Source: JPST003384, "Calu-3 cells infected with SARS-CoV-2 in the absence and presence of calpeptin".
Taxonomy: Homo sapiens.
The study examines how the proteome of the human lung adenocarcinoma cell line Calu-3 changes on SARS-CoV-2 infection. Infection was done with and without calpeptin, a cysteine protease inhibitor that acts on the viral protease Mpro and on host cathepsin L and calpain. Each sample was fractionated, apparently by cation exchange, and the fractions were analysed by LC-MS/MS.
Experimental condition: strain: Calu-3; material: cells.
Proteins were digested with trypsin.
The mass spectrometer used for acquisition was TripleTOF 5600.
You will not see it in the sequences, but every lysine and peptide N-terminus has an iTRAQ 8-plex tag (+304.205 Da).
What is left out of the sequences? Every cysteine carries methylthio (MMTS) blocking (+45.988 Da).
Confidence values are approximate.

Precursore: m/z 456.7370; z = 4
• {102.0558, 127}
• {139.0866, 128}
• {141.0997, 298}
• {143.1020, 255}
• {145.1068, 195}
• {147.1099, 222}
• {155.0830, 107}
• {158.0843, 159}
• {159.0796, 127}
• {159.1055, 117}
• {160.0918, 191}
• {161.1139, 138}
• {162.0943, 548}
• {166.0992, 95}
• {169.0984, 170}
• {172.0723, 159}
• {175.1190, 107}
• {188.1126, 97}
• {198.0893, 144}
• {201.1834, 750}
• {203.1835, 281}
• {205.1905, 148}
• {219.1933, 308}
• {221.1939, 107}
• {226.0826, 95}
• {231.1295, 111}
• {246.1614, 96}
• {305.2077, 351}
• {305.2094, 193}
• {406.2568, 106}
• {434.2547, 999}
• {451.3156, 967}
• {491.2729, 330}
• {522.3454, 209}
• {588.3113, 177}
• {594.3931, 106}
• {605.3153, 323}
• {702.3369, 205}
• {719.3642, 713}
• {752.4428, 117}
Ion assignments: 434.2547 is b1, 451.3156 is y1, 719.3642 is b4, 491.2729 is b2, 605.3153 is b3, 522.3454 is y2, 702.3369 is b4-NH3, 305.2094 is intact tag, 102.0558 is imm E, 406.2568 is a1
Candidates, best first:
1. EGNNPAENGDAK, high
Monoisotopic mass: 1822.9271 Da
Error: -4.5 ppm
Cleavages seen: 6 of 11
Protein match: Non-histone chromosomal protein HMG-17 (HMGN2, P05204)
Location: 65-76
Precursor neutral mass: 1822.919 Da